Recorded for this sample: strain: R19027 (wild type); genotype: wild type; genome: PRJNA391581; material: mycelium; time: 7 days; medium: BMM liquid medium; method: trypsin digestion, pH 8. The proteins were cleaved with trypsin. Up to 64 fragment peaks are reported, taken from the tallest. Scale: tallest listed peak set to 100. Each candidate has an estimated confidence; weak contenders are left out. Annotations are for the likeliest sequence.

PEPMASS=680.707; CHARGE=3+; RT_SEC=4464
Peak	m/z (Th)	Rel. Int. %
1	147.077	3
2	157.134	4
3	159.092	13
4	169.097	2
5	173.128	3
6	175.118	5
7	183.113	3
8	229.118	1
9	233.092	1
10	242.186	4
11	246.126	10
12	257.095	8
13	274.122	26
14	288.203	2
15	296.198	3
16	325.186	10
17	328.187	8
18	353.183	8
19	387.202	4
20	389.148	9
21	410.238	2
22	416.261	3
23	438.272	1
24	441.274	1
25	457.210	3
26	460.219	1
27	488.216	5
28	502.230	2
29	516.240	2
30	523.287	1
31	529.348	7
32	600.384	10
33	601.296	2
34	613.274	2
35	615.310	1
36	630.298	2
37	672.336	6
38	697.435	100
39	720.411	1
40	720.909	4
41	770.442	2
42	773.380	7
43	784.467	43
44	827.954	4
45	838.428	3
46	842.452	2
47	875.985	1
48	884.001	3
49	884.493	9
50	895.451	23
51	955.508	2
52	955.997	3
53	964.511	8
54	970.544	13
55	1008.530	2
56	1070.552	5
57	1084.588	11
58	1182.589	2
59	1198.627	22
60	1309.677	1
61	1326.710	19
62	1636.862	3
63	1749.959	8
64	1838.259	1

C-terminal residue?
Arginine, symbol R.

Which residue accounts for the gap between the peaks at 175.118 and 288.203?
Observed 113.085, residue mass 113.084, matched to leucine or isoleucine (L/I).

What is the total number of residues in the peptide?
A total of 17 residues.

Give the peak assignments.
175.12 = y1, 288.20 = y2, 416.26 = y3, 529.35 = y4, 600.38 = y5, 697.44 = y6, 784.47 = y7, 970.54 = y8, 1084.59 = y9, 1198.63 = y10, 1326.71 = y11, 720.41 = y12(2+), 884.00 = y15(2+), 274.12 = b2, 387.20 = b3, 502.23 = b4, 601.30 = b5, 1070.55 = b9, 672.34 = b11(2+), 1309.68 = y11-NH3, 1636.86 = y14-NH3, 1749.96 = y15-NH3, 955.51 = y16-NH3(2+), 246.13 = a2, 169.10 = int. PA, 229.12 = int. LD, 242.19 = int. LK, 328.19 = int. LDV, 389.15 = int. C(+57.02)LD, 410.24 = int. PALQ, 488.22 = int. C(+57.02)LDV, 159.09 = imm. W

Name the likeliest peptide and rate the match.
1. IC(+57.02)LDVLKNNWSPALQIR 0.99

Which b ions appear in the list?
b2, b3, b4, b5, b9 and b11.

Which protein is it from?
E2 ubiquitin-conjugating enzyme (SMACR_05013, A0A8S9A2P7), residues 85 to 101.